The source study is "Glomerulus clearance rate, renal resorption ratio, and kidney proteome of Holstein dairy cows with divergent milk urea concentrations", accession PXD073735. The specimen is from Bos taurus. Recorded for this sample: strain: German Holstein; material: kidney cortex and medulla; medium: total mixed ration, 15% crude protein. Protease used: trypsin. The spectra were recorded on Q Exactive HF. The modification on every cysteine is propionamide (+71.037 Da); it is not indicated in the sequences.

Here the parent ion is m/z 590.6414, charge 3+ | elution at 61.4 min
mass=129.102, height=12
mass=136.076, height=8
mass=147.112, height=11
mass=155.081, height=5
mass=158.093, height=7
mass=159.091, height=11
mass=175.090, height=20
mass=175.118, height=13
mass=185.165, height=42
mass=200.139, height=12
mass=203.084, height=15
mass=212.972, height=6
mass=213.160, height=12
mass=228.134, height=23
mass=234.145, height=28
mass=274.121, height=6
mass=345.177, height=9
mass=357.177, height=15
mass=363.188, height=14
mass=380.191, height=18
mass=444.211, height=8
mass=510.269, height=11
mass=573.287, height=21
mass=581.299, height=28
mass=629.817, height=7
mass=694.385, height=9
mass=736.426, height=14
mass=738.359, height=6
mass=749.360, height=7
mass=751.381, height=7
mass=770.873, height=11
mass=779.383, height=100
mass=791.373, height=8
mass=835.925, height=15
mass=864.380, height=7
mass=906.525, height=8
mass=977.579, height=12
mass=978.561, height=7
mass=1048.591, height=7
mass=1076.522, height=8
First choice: VIGNQSLVNELAYTAR and a sodium ion in place of a proton (+21.982 Da), position not fixed by the fragments (low, 40%)
Assignments:
imm(Y) 136.076
y1-NH3 158.093
y1 175.118
a2 185.165
b2 213.160
y4 510.269
y5 581.299
y11 2+ 629.817
y6 694.385
y14-NH3 2+ 770.873
y14 2+ 779.383
y15 2+ 835.925
b10 1076.522